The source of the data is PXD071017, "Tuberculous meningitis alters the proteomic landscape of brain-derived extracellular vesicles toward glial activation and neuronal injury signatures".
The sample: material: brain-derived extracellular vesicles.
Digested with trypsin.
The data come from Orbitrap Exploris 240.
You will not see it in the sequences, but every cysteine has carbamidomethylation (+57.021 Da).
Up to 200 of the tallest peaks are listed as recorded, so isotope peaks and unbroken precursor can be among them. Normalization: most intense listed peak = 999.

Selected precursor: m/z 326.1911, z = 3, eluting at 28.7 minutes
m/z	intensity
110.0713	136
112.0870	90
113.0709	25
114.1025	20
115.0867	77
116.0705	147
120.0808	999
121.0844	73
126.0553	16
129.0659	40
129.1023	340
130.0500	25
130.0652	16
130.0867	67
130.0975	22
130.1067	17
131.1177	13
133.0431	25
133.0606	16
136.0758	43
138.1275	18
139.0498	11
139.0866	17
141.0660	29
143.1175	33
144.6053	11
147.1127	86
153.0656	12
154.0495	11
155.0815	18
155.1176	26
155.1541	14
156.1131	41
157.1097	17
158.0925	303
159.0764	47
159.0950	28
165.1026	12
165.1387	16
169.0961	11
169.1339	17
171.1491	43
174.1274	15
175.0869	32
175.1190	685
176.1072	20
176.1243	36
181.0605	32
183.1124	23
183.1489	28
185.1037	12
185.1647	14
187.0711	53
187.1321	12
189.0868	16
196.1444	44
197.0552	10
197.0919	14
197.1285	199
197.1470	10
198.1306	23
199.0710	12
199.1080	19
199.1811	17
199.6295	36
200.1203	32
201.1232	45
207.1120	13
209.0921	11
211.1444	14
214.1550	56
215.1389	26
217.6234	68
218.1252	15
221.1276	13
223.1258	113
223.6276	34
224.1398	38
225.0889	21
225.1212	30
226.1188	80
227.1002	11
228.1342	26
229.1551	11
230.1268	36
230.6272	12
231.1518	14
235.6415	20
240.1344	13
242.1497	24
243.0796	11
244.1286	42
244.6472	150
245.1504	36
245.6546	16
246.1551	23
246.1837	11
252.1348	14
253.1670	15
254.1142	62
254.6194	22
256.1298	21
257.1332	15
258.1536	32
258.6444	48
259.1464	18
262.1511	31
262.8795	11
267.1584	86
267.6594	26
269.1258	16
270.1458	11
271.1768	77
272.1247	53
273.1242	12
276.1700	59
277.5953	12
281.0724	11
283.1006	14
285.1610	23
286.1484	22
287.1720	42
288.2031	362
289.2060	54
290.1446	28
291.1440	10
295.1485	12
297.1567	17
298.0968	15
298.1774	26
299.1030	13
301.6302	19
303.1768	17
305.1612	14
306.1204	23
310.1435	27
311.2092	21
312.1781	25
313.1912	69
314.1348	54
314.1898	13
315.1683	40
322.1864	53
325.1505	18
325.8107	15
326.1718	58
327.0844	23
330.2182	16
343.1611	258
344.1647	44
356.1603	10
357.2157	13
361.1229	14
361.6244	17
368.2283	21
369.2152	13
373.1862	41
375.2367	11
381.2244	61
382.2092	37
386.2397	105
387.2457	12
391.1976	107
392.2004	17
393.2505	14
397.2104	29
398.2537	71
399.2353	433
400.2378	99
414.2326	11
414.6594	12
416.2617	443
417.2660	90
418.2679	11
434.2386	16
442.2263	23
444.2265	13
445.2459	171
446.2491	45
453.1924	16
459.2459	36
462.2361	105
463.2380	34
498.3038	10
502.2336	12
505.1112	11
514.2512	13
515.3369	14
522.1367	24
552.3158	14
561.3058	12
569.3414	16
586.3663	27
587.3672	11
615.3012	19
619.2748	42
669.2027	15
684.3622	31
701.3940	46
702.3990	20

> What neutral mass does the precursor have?
The m/z less the proton mass (1.00728), all multiplied by 3, is 975.551 Da.

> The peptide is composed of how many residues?
The peptide has 8 residues.

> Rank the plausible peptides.
1) FKDAVQLR [very strong]

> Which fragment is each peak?
175.1190 is y1+, 288.2031 is y2+, 144.6053 is y2++, 416.2617 is y3+, 586.3663 is y5+, 701.3940 is y6+, 276.1700 is b2+, 391.1976 is b3+, 462.2361 is b4+, 561.3058 is b5+, 157.1097 is y1-H2O+, 158.0925 is y1-NH3+, 271.1768 is y2-NH3+, 398.2537 is y3-H2O+, 399.2353 is y3-NH3+, 200.1203 is y3-NH3++, 498.3038 is y4-NH3+, 569.3414 is y5-NH3+, 684.3622 is y6-NH3+, 373.1862 is b3-H2O+, 444.2265 is b4-H2O+, 434.2386 is a4+, 159.0764 is internal DA-CO, 187.0711 is internal DA, 214.1550 is internal QL-CO, 228.1342 is internal VQ, 242.1497 is internal QL, 244.1286 is internal KD, 315.1683 is internal KDA, 414.2326 is internal KDAV, 112.0870 is immonium R-NH3, 120.0808 is immonium F, 121.0844 is immonium F M+1, 159.0950 is y1-NH3+ M+1, 176.1243 is y1+ M+1, 289.2060 is y2+ M+1, 392.2004 is b3+ M+1, 400.2378 is y3-NH3+ M+1, 417.2660 is y3+ M+1, 418.2679 is y3+ M+2, 463.2380 is b4+ M+1, 587.3672 is y5+ M+1, 702.3990 is y6+ M+1

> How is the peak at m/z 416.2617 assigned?
That peak, m/z 416.2617, is y3+: the last 3 residues (QLR), charge 1+.

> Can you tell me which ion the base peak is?
m/z 120.0808, ion immonium F, the immonium ion of phenylalanine.